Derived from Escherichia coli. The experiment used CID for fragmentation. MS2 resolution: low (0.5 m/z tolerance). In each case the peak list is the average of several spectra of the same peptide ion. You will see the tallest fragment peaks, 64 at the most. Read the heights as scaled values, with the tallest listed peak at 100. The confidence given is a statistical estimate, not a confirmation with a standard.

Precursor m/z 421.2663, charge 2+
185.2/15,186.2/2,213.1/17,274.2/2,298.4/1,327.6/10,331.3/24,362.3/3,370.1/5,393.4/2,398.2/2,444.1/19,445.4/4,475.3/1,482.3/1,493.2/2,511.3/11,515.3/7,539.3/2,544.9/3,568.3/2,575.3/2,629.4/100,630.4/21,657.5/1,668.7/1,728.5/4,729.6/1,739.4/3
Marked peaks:
- y(6), 629.4
- y(3), 331.3
- y(6) M+1, 630.4
- y(4), 444.1
- b(2), 213.1
- a(2), 185.2
- b(5), 511.3
- y(5), 515.3
- y(7), 728.5
- y(2), 274.2
- b(6), 568.3
- b(4), 398.2
- y(7) M+1, 729.6
ID: LVNALGVR (99%)
Modified residues: none
Monoisotopic mass: 840.5181 Da
Share of listed intensity explained: 84%
Bond coverage: 6 of 7
Protein match: RNase E specificity factor CsrD (csrD, P13518)
Organism: Escherichia coli